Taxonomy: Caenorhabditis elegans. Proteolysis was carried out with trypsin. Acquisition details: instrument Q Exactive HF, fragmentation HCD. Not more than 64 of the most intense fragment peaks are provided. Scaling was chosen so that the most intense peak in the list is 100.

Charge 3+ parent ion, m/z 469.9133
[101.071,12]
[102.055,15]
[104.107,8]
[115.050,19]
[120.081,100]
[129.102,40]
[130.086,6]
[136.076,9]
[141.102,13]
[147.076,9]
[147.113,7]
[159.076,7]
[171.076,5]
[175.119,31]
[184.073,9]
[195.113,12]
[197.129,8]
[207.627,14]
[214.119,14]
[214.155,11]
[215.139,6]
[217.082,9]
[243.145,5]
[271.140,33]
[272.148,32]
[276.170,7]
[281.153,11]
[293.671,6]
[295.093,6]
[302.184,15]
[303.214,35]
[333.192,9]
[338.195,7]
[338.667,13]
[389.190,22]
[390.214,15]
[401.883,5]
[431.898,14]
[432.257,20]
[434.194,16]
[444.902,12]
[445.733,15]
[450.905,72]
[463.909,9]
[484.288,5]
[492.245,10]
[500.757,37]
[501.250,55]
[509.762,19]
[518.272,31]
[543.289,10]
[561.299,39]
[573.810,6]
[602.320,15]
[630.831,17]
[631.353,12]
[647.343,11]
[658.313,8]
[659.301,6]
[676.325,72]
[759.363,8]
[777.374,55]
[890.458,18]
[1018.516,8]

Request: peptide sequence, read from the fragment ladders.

Given a precursor m/z of 469.9133 and a charge of 3+, the neutral mass equals 1406.718 Da.

y series read C-terminus first; origin at water plus a proton (19.018):
y1 175.119: +156.101 = R
y2 303.214: +128.095 = K
y3 432.257: +129.043 = E
y4 561.299: +129.042 = E
y5 676.325: +115.026 = D
y6 777.374: +101.049 = T
y7 890.458: +113.084 = L/I
y8 1018.516: +128.058 = Q
MH+ minus the last y ion: 389.21 = an unassigned stretch

From the N-terminus, the b series, with one proton (1.007) as its origin:
b ion 390.214: +389.207 = an unassigned stretch
b ion 518.272: +128.058 = Q
b ion 631.353: +113.081 = L/I

Putting the steps together: (389.207 Da)QLTDEEKR. This is not a full sequence. Any L could be I.

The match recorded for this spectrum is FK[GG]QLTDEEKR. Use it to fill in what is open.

389.207: FK[GG], 389.206 by calculation
Calculated mass 1406.715 Da; observed 1406.718 Da.

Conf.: 0.99
Peak labels: imm. F at 120.081 | y5 at 676.325 | y6 at 777.374 | b3-NH3 at 501.250 | y4 at 561.299 | y8-H2O^2 at 500.757 | y2 at 303.214 | y4-H2O^2 at 272.148 | y1 at 175.119 | b3 at 518.272 | y6^2 at 389.190 | y3 at 432.257 | y8^2 at 509.762 | y7 at 890.458 | y9^2 at 630.831 | b2 at 390.214 | imm. E at 102.055 | y7^2 at 445.733 | y3-H2O^2 at 207.627 | y5^2 at 338.667 | imm. Q at 101.071 | b4 at 631.353 | y4^2 at 281.153 | y4-H2O at 543.289 | precursor-H2O^3 at 463.909 | internal-TD at 217.082 | y8 at 1018.516 | internal-LT-H2O at 197.129 | y5-H2O at 658.313 | y6-H2O at 759.363 | y5-NH3 at 659.301 | internal-LT at 215.139 | internal-K[GG]QL at 484.288